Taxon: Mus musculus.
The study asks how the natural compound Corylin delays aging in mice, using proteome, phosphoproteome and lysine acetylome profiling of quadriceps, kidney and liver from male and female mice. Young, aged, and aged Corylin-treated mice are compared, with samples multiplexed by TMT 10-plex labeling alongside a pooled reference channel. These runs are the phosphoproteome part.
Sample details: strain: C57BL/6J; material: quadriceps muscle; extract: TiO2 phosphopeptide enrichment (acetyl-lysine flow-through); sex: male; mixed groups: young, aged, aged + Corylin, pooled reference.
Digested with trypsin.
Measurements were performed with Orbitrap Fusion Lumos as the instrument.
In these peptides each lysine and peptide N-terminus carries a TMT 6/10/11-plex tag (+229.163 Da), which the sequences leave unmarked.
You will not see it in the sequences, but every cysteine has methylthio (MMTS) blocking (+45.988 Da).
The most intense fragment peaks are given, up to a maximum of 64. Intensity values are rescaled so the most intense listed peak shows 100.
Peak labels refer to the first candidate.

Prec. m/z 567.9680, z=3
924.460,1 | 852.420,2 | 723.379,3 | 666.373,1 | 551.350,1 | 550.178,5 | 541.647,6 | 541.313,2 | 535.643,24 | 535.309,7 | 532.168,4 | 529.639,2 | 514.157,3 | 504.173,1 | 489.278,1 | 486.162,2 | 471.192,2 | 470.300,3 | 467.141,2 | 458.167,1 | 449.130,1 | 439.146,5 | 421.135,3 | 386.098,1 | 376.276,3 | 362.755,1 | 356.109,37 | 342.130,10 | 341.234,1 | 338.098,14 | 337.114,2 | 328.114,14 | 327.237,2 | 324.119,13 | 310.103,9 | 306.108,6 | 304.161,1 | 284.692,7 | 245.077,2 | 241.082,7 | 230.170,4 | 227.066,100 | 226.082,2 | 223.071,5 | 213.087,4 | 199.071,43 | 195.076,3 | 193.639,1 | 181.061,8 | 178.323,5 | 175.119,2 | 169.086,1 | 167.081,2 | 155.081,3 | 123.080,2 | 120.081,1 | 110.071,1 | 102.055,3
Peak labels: 102.055 (imm E); 120.081 (imm F); 175.119 (y_1); 193.639 (b_1++); 230.170 (cleaved tag); 284.692 (b_3-H3PO4++); 341.234 (b_4-H3PO4++); 489.278 (y_4); 535.309 (precursor-H3PO4+++); 723.379 (y_6); 852.420 (y_7)
ID: RLS(ph)LAESFTNVR (prob. 0.90)
PTMs: phosphorylation on S3 | Mass error: +0.5 ppm | Share of listed intensity explained: 8% | Bonds covered: 5 of 11 | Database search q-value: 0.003 | Neutral mass: 1700.882 Da | Order taken from the database: L2-A5, S7-F8, T9-V11